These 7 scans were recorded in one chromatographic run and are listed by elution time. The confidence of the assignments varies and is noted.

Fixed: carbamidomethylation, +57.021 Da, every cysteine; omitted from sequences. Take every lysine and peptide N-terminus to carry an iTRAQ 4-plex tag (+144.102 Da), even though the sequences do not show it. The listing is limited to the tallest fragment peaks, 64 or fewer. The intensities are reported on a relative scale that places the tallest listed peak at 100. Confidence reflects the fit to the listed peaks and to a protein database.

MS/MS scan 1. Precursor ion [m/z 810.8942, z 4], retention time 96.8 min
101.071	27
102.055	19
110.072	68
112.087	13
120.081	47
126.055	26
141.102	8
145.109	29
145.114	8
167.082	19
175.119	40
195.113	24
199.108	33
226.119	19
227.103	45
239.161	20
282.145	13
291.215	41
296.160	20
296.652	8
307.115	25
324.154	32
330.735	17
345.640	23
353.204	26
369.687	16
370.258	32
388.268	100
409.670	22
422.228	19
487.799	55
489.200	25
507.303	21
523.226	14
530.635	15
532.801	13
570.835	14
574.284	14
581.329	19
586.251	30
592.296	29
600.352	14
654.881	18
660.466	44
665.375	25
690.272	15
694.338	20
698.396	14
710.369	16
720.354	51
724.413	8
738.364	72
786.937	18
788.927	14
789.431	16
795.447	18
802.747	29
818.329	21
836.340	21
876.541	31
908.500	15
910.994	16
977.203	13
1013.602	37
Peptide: AHS(+79.97)STQPPEFDSGVETFSVHTDKPK
Estimated confidence: 0.75
Not ruled out: AHSS(+79.97)TQPPEFDSGVETFSVHTDKPK 0.10
The site of the modification is ambiguous.
Species: Mus musculus
Annotated peaks under the best match:
101.071	27	Q immonium
102.055	19	E immonium
110.072	68	H immonium
112.087	13	?
120.081	47	F immonium
126.055	26	?
141.102	8	?
145.109	29	whole tag
145.114	8	?
167.082	19	?
175.119	40	?
195.113	24	internal-PP
199.108	33	internal-PE-CO
226.119	19	internal-QP
227.103	45	internal-PE
239.161	20	?
282.145	13	?
291.215	41	y(1)
296.160	20	?
296.652	8	?
307.115	25	?
324.154	32	internal-PPE
330.735	17	y(3)^2+
345.640	23	b(5)-H2O^2+
353.204	26	b(2)
369.687	16	b(6)-H3PO4^2+
370.258	32	y(2)-H2O
388.268	100	y(2)
409.670	22	b(6)-H2O^2+
422.228	19	b(3)-H3PO4
487.799	55	?
489.200	25	internal-PEFD
507.303	21	y(6)^2+
523.226	14	?
530.635	15	?
532.801	13	?
570.835	14	?
574.284	14	?
581.329	19	?
586.251	30	internal-PPEFD
592.296	29	?
600.352	14	y(8)^2+
654.881	18	?
660.466	44	y(3)
665.375	25	y(9)-NH3^2+
690.272	15	b(5)-H2O
694.338	20	?
698.396	14	?
710.369	16	?
720.354	51	?
724.413	8	y(10)^2+
738.364	72	b(6)-H3PO4
786.937	18	?
788.927	14	y(11)^2+
789.431	16	y(11)^2+ M+1
795.447	18	?
802.747	29	?
818.329	21	b(6)-H2O
836.340	21	b(6)
876.541	31	y(5)
908.500	15	?
910.994	16	?
977.203	13	?
1013.602	37	y(6)

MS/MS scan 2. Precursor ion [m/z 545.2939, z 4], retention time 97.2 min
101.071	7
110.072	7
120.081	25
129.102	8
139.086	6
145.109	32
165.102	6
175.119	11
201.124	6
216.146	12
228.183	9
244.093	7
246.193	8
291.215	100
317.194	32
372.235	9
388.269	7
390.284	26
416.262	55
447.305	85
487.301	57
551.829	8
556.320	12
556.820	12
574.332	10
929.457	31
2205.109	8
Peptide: ATVASSS(+79.97)QKFQDLGVK
Estimated confidence: 0.65
Not ruled out: ATVASS(+79.97)SQKFQDLGVK 0.35
The site of the modification is ambiguous.
Species: Mus musculus
Annotated peaks under the best match:
101.071	7	Q immonium
110.072	7	?
120.081	25	F immonium
129.102	8	?
139.086	6	?
145.109	32	whole tag
165.102	6	?
175.119	11	?
201.124	6	internal-TV
216.146	12	b(1)
228.183	9	?
244.093	7	internal-QD
246.193	8	?
291.215	100	y(1)
317.194	32	b(2)
372.235	9	?
388.269	7	a(3)
390.284	26	y(2)
416.262	55	b(3)
447.305	85	y(3)
487.301	57	b(4)
551.829	8	?
556.320	12	b(5)-H2O
556.820	12	?
574.332	10	b(5)
929.457	31	?
2205.109	8	?

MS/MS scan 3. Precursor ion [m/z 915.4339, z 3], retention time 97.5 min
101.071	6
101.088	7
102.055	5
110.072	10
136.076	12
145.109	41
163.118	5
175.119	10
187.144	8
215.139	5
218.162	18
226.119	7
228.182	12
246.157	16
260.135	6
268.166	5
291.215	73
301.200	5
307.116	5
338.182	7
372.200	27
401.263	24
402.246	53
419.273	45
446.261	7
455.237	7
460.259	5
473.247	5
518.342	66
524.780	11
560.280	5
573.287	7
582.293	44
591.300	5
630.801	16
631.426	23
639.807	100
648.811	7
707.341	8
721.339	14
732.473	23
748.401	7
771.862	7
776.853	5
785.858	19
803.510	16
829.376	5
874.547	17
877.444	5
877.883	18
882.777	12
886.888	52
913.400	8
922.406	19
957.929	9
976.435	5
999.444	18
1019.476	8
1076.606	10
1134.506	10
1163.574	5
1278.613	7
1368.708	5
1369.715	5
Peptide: TGS(+79.97)TSSKEDDYESDAATIVQK
Estimated confidence: 0.80
Not ruled out: TGST(+79.97)SSKEDDYESDAATIVQK 0.05; TGSTS(+79.97)SKEDDYESDAATIVQK 0.05
The site of the modification is ambiguous.
Species: Mus musculus
Annotated peaks under the best match:
101.071	6	Q immonium
101.088	7	?
102.055	5	E immonium
110.072	10	?
136.076	12	Y immonium
145.109	41	whole tag
163.118	5	?
175.119	10	?
187.144	8	internal-TI-CO
215.139	5	internal-TI
218.162	18	a(1)
226.119	7	?
228.182	12	?
246.157	16	b(1)
260.135	6	?
268.166	5	?
291.215	73	y(1)
301.200	5	?
307.116	5	?
338.182	7	?
372.200	27	b(3)-H3PO4
401.263	24	y(2)-H2O
402.246	53	y(2)-NH3
419.273	45	y(2)
446.261	7	?
455.237	7	?
460.259	5	b(7)-H3PO4^2+
473.247	5	b(4)-H3PO4
518.342	66	y(3)
524.780	11	b(8)-H3PO4^2+
560.280	5	b(5)-H3PO4
573.287	7	?
582.293	44	b(9)-H3PO4^2+
591.300	5	?
630.801	16	?
631.426	23	y(4)
639.807	100	b(10)-H3PO4^2+
648.811	7	?
707.341	8	?
721.339	14	b(11)-H3PO4^2+
732.473	23	y(5)
748.401	7	?
771.862	7	?
776.853	5	?
785.858	19	b(12)-H3PO4^2+
803.510	16	y(6)
829.376	5	b(13)-H3PO4^2+
874.547	17	y(7)
877.444	5	?
877.883	18	?
882.777	12	prec-H3PO4^3+
886.888	52	b(14)-H3PO4^2+
913.400	8	?
922.406	19	b(15)-H3PO4^2+
957.929	9	b(16)-H3PO4^2+
976.435	5	?
999.444	18	?
1019.476	8	?
1076.606	10	y(9)
1134.506	10	?
1163.574	5	b(9)-H3PO4
1278.613	7	b(10)-H3PO4
1368.708	5	y(11)
1369.715	5	y(11) M+1

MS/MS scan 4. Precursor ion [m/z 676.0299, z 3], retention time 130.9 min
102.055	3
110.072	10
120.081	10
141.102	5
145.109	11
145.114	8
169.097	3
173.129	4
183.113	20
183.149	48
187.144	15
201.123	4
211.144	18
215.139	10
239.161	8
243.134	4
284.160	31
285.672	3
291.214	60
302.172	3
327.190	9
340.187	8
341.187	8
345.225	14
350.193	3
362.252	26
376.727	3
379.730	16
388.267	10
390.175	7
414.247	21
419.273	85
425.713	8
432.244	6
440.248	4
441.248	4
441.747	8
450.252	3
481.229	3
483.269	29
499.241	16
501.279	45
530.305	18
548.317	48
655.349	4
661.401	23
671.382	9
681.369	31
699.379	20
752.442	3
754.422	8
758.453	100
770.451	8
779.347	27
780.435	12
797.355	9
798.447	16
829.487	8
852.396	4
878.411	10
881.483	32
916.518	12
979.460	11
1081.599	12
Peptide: SLSS(+79.97)PTVTLSAPLEGAK
Estimated confidence: 0.55
Not ruled out: SLS(+79.97)SPTVTLSAPLEGAK 0.45
The site of the modification is ambiguous.
Species: Mus musculus
Annotated peaks under the best match:
102.055	3	E immonium
110.072	10	?
120.081	10	?
141.102	5	internal-AP-CO
145.109	11	whole tag
145.114	8	?
169.097	3	internal-AP
173.129	4	internal-LS-CO
183.113	20	internal-LS-H2O
183.149	48	internal-PL-CO
187.144	15	internal-TL-CO
201.123	4	internal-LS
211.144	18	internal-PL
215.139	10	internal-TL
239.161	8	?
243.134	4	internal-LE
284.160	31	internal-TVT-H2O
285.672	3	?
291.214	60	y(1)
302.172	3	internal-TVT
327.190	9	?
340.187	8	internal-PLE
341.187	8	?
345.225	14	b(2)
350.193	3	?
362.252	26	y(2)
376.727	3	?
379.730	16	y(6)^2+
388.267	10	?
390.175	7	?
414.247	21	b(3)-H2O
419.273	85	y(3)
425.713	8	?
432.244	6	?
440.248	4	?
441.248	4	?
441.747	8	?
450.252	3	y(8)-NH3^2+
481.229	3	?
483.269	29	?
499.241	16	?
501.279	45	b(4)-H3PO4
530.305	18	y(4)-H2O
548.317	48	y(4)
655.349	4	?
661.401	23	y(5)
671.382	9	?
681.369	31	?
699.379	20	b(6)-H3PO4
752.442	3	?
754.422	8	?
758.453	100	y(6)
770.451	8	?
779.347	27	b(6)-H2O
780.435	12	?
797.355	9	b(6)
798.447	16	b(7)-H3PO4
829.487	8	y(7)
852.396	4	?
878.411	10	b(7)-H2O
881.483	32	?
916.518	12	y(8)
979.460	11	b(8)-H2O
1081.599	12	?

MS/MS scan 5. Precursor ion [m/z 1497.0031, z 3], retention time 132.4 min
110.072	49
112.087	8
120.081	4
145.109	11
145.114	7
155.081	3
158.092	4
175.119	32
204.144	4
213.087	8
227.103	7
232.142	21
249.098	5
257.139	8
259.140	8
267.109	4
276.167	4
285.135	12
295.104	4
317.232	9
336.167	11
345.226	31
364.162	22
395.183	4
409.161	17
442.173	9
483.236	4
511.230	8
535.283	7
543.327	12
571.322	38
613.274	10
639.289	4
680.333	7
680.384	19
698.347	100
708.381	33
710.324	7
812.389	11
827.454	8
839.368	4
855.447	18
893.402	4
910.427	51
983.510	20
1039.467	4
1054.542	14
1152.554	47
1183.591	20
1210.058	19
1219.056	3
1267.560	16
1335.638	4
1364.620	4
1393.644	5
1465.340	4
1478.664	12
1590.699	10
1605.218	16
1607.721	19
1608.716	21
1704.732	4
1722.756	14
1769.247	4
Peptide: SLPEHFQAEPYGLEDDTRS(+79.97)LAADDEGGPDLEPDYSTATR
Estimated confidence: 0.60
Not ruled out: SLPEHFQAEPYGLEDDT(+79.97)RSLAADDEGGPDLEPDYSTATR 0.35; SLPEHFQAEPY(+79.97)GLEDDTRSLAADDEGGPDLEPDYSTATR 0.05
The site of the modification is ambiguous.
Species: Mus musculus
Annotated peaks under the best match:
110.072	49	H immonium
112.087	8	R-NH3 immonium
120.081	4	F immonium
145.109	11	whole tag
145.114	7	?
155.081	3	internal-GP
158.092	4	y(1)-NH3
175.119	32	y(1)
204.144	4	a(1)
213.087	8	internal-PD
227.103	7	internal-PE
232.142	21	b(1)
249.098	5	internal-EH-H2O
257.139	8	internal-HF-CO
259.140	8	y(2)-NH3
267.109	4	internal-EH
276.167	4	y(2)
285.135	12	internal-HF
295.104	4	?
317.232	9	a(2)
336.167	11	?
345.226	31	b(2)
364.162	22	internal-PEH
395.183	4	?
409.161	17	?
442.173	9	?
483.236	4	?
511.230	8	y(9)-H2O^2+
535.283	7	y(5)
543.327	12	a(4)
571.322	38	b(4)
613.274	10	?
639.289	4	internal-PEHFQ
680.333	7	y(6)-H2O
680.384	19	a(5)
698.347	100	y(6)
708.381	33	b(5)
710.324	7	internal-PEHFQA
812.389	11	?
827.454	8	a(6)
839.368	4	?
855.447	18	b(6)
893.402	4	y(8)-NH3
910.427	51	y(8)
983.510	20	b(7)
1039.467	4	y(9)
1054.542	14	b(8)
1152.554	47	y(10)
1183.591	20	b(9)
1210.058	19	y(23)-H3PO4^2+
1219.056	3	?
1267.560	16	?
1335.638	4	?
1364.620	4	y(12)
1393.644	5	?
1465.340	4	?
1478.664	12	y(14)
1590.699	10	y(15)-NH3
1605.218	16	?
1607.721	19	y(15)
1608.716	21	y(15) M+1
1704.732	4	y(16)-H2O
1722.756	14	y(16)
1769.247	4	?

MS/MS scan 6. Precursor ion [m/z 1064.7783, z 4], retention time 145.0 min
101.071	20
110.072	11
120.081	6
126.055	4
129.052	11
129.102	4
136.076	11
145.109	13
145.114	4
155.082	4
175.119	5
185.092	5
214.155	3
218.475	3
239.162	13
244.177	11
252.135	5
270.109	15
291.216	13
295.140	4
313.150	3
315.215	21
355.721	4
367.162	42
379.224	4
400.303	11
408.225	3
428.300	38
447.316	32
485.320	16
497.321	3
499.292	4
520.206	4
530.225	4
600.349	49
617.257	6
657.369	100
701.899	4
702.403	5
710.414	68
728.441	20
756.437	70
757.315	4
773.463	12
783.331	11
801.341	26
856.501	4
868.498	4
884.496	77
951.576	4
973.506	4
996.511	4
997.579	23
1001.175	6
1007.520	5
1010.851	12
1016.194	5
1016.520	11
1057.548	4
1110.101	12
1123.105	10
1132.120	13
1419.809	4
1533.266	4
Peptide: VALGDGVQLPPGDYSTT(+79.97)PGGTLFSTT(+79.97)PGGTRIIYDRK
Estimated confidence: 0.25
Not ruled out: VALGDGVQLPPGDYSTT(+79.97)PGGTLFS(+79.97)TTPGGTRIIYDRK 0.10; VALGDGVQLPPGDYS(+79.97)TTPGGTLFSTT(+79.97)PGGTRIIYDRK 0.10; VALGDGVQLPPGDY(+79.97)STTPGGTLFSTT(+79.97)PGGTRIIYDRK 0.05; something unlisted 0.50
The site of the modification is ambiguous.
Annotated peaks under the best match:
101.071	20	Q immonium
110.072	11	?
120.081	6	F immonium
126.055	4	?
129.052	11	?
129.102	4	?
136.076	11	Y immonium
145.109	13	whole tag
145.114	4	?
155.082	4	internal-PG
175.119	5	?
185.092	5	?
214.155	3	?
218.475	3	?
239.162	13	?
244.177	11	b(1)
252.135	5	internal-PPG
270.109	15	internal-PGD
291.216	13	y(1)
295.140	4	?
313.150	3	internal-PGGT
315.215	21	b(2)
355.721	4	?
367.162	42	internal-PPGD
379.224	4	?
400.303	11	a(3)
408.225	3	?
428.300	38	b(3)
447.316	32	y(2)
485.320	16	b(4)
497.321	3	?
499.292	4	?
520.206	4	internal-PGDYS
530.225	4	internal-PPGDY
600.349	49	b(5)
617.257	6	internal-PPGDYS
657.369	100	b(6)
701.899	4	y(11)-NH3^2+
702.403	5	y(11)-NH3^2+ M+1
710.414	68	y(11)^2+
728.441	20	a(7)
756.437	70	b(7)
757.315	4	?
773.463	12	?
783.331	11	?
801.341	26	?
856.501	4	a(8)
868.498	4	?
884.496	77	b(8)
951.576	4	y(6)
973.506	4	?
996.511	4	?
997.579	23	b(9)
1001.175	6	?
1007.520	5	?
1010.851	12	?
1016.194	5	?
1016.520	11	y(16)-NH3^2+
1057.548	4	?
1110.101	12	?
1123.105	10	?
1132.120	13	y(20)-H3PO4^2+
1419.809	4	y(11)
1533.266	4	?

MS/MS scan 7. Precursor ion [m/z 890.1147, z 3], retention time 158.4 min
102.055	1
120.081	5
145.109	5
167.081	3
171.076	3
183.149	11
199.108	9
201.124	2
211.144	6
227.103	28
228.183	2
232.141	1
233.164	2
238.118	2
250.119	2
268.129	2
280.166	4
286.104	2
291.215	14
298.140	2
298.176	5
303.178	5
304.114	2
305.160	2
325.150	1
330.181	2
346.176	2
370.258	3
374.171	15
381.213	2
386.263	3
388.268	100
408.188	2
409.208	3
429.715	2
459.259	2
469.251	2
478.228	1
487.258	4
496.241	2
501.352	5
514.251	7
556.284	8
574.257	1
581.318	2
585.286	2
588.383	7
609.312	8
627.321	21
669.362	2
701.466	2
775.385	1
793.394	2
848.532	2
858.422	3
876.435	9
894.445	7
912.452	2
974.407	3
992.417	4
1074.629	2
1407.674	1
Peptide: SAPSS(+79.97)APSTPLSTDAPEFLSIPK
Estimated confidence: 0.60
Not ruled out: SAPSSAPST(+79.97)PLSTDAPEFLSIPK 0.20; SAPSSAPS(+79.97)TPLSTDAPEFLSIPK 0.10
The site of the modification is ambiguous.
Species: Mus musculus
Annotated peaks under the best match:
102.055	1	E immonium
120.081	5	F immonium
145.109	5	whole tag
167.081	3	?
171.076	3	?
183.149	11	internal-PL-CO
199.108	9	internal-TP
201.124	2	internal-LS
211.144	6	internal-PL
227.103	28	internal-PE
228.183	2	?
232.141	1	b(1)
233.164	2	?
238.118	2	?
250.119	2	?
268.129	2	?
280.166	4	internal-PLS-H2O
286.104	2	internal-STD-H2O
291.215	14	y(1)
298.140	2	internal-APE
298.176	5	internal-PLS
303.178	5	b(2)
304.114	2	internal-STD
305.160	2	?
325.150	1	?
330.181	2	?
346.176	2	?
370.258	3	y(2)-H2O
374.171	15	internal-PEF
381.213	2	?
386.263	3	?
388.268	100	y(2)
408.188	2	?
409.208	3	?
429.715	2	?
459.259	2	?
469.251	2	b(4)-H2O
478.228	1	?
487.258	4	b(4)
496.241	2	?
501.352	5	y(3)
514.251	7	internal-PLSTD
556.284	8	b(5)-H3PO4
574.257	1	?
581.318	2	?
585.286	2	internal-PLSTDA
588.383	7	y(4)
609.312	8	?
627.321	21	b(6)-H3PO4
669.362	2	?
701.466	2	y(5)
775.385	1	?
793.394	2	?
848.532	2	y(6)
858.422	3	?
876.435	9	?
894.445	7	?
912.452	2	b(9)-H3PO4
974.407	3	?
992.417	4	b(9)-H2O
1074.629	2	y(8)
1407.674	1	?

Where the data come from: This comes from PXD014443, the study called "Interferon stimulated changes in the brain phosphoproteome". The sample comes from Mus musculus. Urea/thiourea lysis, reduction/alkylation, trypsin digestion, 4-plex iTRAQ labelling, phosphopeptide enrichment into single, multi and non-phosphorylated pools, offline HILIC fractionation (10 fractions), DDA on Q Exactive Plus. The sample: material: primary astrocytes; extract: singly phosphorylated peptides; fraction: 2. The peptides result from digestion with trypsin.